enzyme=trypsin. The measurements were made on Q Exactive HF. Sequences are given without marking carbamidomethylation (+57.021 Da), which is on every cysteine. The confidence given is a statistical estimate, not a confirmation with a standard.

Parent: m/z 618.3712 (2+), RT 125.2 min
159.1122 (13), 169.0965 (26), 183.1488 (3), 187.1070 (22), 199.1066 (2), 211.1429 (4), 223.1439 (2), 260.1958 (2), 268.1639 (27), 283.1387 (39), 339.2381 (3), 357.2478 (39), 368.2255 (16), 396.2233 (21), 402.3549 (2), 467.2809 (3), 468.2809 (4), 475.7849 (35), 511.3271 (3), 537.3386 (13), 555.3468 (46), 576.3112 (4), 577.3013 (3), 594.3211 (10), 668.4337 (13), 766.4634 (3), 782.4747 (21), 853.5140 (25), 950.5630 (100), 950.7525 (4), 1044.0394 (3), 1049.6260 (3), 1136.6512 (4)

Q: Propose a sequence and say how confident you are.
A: VSVPANLPTPLK (0.99)

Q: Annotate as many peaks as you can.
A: 159.1122 = a2, 169.0965 = b2-H2O, 183.1488 = internal LP-CO, 187.1070 = b2, 199.1066 = internal PT, 211.1429 = internal LP, 260.1958 = y2, 268.1639 = b3-H2O, 283.1387 = internal PAN, 339.2381 = y3-H2O, 357.2478 = y3, 396.2233 = internal PANL, 475.7849 = y9++, 537.3386 = y5-H2O, 555.3468 = y5, 594.3211 = internal PANLPT, 668.4337 = y6, 782.4747 = y7, 853.5140 = y8, 950.5630 = y9, 1049.6260 = y10

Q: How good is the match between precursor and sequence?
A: Since the calculated m/z is 618.3715, the error works out to -0.5 ppm.